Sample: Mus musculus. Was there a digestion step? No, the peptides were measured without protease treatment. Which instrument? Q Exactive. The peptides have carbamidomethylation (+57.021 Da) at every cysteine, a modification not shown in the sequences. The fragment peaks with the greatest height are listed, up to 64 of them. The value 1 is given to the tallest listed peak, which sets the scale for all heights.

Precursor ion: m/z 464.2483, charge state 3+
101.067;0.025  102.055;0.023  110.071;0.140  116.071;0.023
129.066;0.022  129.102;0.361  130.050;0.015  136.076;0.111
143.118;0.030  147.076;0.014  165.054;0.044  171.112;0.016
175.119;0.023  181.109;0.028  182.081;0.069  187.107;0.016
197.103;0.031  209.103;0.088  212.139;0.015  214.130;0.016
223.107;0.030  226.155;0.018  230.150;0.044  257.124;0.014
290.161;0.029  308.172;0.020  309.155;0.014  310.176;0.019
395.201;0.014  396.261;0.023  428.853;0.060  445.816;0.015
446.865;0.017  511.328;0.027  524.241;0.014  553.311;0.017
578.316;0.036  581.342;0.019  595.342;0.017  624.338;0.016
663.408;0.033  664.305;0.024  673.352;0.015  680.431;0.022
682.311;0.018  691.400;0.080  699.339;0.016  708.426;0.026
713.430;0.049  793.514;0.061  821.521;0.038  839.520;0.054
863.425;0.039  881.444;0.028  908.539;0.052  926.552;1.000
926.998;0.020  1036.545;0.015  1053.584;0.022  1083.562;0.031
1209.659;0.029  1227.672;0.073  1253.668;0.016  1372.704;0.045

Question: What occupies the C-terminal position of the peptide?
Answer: Y (tyrosine).

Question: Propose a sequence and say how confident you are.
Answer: HAVSEGTKAVTKY
Reliability: firm

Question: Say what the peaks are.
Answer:
  182.081 y_1
  310.176 y_2
  1083.562 y_10
  1253.668 y_12
  209.103 b_2
  308.172 b_3
  395.201 b_4
  524.241 b_5
  682.311 b_7
  881.444 b_9
  1209.659 b_12
  147.076 y_2-17^2
  290.161 b_3-18
  664.305 b_7-18
  863.425 b_9-18
  181.109 a_2
  102.055 E immonium
  110.071 H immonium
  136.076 Y immonium

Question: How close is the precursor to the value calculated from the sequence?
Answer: The error is -1.5 ppm, given a calculated m/z of 464.2490.

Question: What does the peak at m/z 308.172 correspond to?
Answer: For m/z 308.172, the assignment is b_3: the first 3 residues (HAV), charge 1+.

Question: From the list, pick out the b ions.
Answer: b2, b3, b4, b5, b7, b9 and b12.

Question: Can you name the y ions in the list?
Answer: y1, y2, y10 and y12.